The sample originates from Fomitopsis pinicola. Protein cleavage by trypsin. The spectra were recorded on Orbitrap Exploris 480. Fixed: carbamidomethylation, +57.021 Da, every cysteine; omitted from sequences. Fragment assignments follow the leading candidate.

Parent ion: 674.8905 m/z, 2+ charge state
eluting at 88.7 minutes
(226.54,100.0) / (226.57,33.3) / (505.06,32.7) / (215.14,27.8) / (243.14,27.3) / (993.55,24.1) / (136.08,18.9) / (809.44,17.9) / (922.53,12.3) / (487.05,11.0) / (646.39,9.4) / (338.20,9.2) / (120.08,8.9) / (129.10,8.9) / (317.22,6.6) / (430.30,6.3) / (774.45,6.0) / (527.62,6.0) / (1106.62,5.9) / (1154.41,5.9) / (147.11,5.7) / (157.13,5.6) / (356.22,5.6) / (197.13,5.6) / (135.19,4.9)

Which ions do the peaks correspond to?
129.10 y1-H2O+, 136.08 imm(Y), 147.11 y1+, 215.14 a2+, 243.14 b2+, 317.22 y3+, 338.20 b3-H2O+, 356.22 b3+, 430.30 y4+, 646.39 y6+, 809.44 y7+, 922.53 y8+, 993.55 y9+

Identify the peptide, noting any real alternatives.
ELIALYESIGIK
Probability correct: 0.99

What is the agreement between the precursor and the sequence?
We calculate m/z 674.8898, so the error is +1.1 ppm.